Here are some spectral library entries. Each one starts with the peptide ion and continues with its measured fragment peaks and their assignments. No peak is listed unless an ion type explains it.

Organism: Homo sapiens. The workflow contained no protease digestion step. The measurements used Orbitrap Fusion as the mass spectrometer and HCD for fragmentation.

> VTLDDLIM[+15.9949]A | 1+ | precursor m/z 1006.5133
173.09 25 y2-CH4SO
173.13 20 a2
187.14 54 internal TL-CO
197.13 16 internal TL-H2O
201.12 46 b2
215.14 27 internal TL
229.12 43 internal LD
231.06 15 internal DD
237.09 55 y2
261.13 26 internal IM[+15.9949]
330.17 19 internal TLD
344.14 95 internal LDD
350.17 38 y3
411.22 16 b4-H2O
429.23 34 b4
445.19 42 internal TLDD
457.23 41 internal LDDL
526.25 39 b5-H2O
544.26 39 b5
629.35 32 a6
639.33 55 b6-H2O
657.34 67 b6
752.42 44 b7-H2O
770.43 100 b7
917.46 80 b8
942.51 39 precursor-CH4SO
988.50 33 precursor-H2O
Match probability: 95%

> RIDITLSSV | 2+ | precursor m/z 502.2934
86.10 100 Imm-L/I
118.09 53 y1
147.08 9 internal SS-CO
173.13 42 internal LS-CO
175.07 20 internal SS
201.12 18 internal LS
205.12 73 y2
292.15 22 y3
368.19 16 b3-NH3
385.22 50 b3
391.23 15 b7-H2O++
400.24 8 b7++
434.75 37 b8-H2O++
493.29 12 precursor-H2O++
498.30 25 b4
571.36 9 a5
581.34 33 b5-H2O
599.35 46 b5
684.44 28 a6
712.43 72 b6
771.47 14 a7
781.46 33 b7-H2O
799.47 86 b7
858.50 8 a8
868.49 22 b8-H2O
886.50 40 b8
Match probability: 99%

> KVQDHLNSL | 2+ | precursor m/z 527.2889
84.04 22 Imm-Q-NH3
84.08 69 Imm-K-NH3
86.10 100 Imm-L/I
101.07 8 Imm-Q
110.07 37 Imm-H
132.10 12 y1
219.13 15 y2
418.23 11 b7++
461.74 11 b8++
518.78 10 precursor-NH3++
608.32 15 b5
721.40 8 b6
Match probability: 98%

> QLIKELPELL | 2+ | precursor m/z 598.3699
86.10 76 Imm-L/I
132.10 22 y1
199.11 10 internal PE-CO
214.16 19 a2
224.14 15 b2-H2O
227.10 29 internal PE
242.15 15 b2
245.19 29 y2
337.22 6 b3-H2O
340.19 14 internal ELP
353.22 6 internal IKE-H2O
355.23 8 b3
371.23 9 internal IKE
453.27 6 y4-H2O
467.27 11 b8-H2O++
471.28 35 y4
476.28 7 b8++
523.82 13 b9-H2O++
532.82 45 b9++
589.36 100 precursor-H2O++
595.35 12 b5-NH3
707.44 12 b6-H2O
708.43 36 b6-NH3
725.46 23 b6
841.50 7 y7
933.54 11 b8-H2O
934.53 39 b8-NH3
951.55 33 b8
954.59 14 y8
1047.61 13 b9-NH3
1064.63 7 b9
Match probability: 99%